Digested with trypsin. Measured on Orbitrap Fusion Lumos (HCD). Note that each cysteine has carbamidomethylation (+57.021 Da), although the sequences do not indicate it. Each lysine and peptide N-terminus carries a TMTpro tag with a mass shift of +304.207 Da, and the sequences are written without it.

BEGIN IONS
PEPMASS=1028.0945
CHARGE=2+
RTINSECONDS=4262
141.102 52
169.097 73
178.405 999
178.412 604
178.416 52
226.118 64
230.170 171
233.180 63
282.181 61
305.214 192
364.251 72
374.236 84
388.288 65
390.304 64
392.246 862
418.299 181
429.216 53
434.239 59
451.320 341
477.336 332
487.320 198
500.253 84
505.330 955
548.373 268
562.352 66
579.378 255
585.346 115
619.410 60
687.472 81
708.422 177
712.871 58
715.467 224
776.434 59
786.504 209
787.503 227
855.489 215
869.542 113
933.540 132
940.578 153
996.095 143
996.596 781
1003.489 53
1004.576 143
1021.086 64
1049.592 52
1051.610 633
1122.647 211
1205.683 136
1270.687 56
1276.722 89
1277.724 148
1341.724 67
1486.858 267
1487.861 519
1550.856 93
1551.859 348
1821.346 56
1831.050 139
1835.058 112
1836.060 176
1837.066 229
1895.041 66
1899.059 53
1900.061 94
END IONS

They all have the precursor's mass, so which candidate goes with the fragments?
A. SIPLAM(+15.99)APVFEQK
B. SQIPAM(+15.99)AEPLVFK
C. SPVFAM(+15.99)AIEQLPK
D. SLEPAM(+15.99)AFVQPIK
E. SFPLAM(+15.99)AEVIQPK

Candidate A, SIPLAM(+15.99)APVFEQK. Matched b and y ions: 13 for A, 2 for B, 3 for C, 4 for D and 3 for E.

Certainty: firm
Ion assignments: 282.181: internal PLA | 305.214: tag ion | 364.251: a1 | 392.246: b1 | 429.216: internal PLAM(+15.99) | 451.320: y1 | 477.336: a2 | 487.320: b2-18 | 500.253: internal PLAM(+15.99)A | 505.330: b2 | 562.352: y2-17 | 579.378: y2 | 687.472: a4 | 708.422: y3 | 715.467: b4 | 786.504: b5 | 855.489: y4 | 869.542: b6-64 | 933.540: b6 | 940.578: b7-64 | 996.095: precursor-64^2 | 1004.576: b7 | 1051.610: y6 | 1122.647: y7 | 1205.683: y8-64 | 1276.722: y9-64 | 1486.858: y11-64 | 1550.856: y11